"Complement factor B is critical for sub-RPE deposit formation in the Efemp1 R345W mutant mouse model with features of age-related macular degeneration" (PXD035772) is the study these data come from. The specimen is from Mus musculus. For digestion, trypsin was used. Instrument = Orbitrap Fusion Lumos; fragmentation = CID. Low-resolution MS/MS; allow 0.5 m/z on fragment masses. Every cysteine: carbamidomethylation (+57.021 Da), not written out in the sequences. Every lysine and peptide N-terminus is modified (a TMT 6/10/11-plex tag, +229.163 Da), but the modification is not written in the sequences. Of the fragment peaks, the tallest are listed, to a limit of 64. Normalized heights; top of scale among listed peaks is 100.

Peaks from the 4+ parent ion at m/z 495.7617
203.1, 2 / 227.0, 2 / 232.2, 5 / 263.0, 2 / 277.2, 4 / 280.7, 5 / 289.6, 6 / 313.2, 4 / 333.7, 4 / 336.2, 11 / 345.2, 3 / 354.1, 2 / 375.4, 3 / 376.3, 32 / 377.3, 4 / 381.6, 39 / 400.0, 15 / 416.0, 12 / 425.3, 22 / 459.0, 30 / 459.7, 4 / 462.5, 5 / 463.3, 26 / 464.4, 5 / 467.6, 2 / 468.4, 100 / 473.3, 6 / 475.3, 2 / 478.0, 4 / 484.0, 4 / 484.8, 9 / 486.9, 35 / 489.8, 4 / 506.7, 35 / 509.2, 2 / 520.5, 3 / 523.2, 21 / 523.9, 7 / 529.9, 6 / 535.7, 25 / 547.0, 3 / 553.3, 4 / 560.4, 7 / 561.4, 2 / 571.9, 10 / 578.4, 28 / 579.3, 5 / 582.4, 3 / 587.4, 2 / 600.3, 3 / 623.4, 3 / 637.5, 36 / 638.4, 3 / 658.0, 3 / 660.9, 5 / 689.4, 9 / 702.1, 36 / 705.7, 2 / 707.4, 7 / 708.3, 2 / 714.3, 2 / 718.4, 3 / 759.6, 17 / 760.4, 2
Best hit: GEHLLHEPMEDSK
Confidence in the match: 0.99
Also possible: none close
Theoretical neutral mass: 1979.0188 Da
Precursor mass error: -0.6 ppm
Explained intensity: 73%
Bond coverage: 10 of 12
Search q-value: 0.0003
Source protein: Utrophin (Utrn, E9Q6R7)
Position in protein: 1816-1828
Species: Mus musculus
Observed mass: 1979.018 Da
Stretches of unproven order: G1-E2, L5-H6
Peak identities: 468.4 = y6 2+, 381.6 = b8 3+, 637.5 = b9 2+, 702.1 = b10 2+, 506.7 = b11 3+, 376.3 = y1, 459.0 = b6 2+, 578.4 = y3, 463.3 = y2, 535.7 = b12 3+, 425.3 = b9 3+, 523.2 = b7 2+, 759.6 = b11 2+, 416.0 = b2, 571.9 = b8 2+, 689.4 = y4-H2O, 707.4 = y4, 560.4 = y3-H2O, 464.4 = y2 M+1, 579.3 = y3 M+1, 553.3 = b3, 377.3 = y1 M+1, 658.0 = y9 2+, 561.4 = y3-H2O M+1, 708.3 = y4 M+1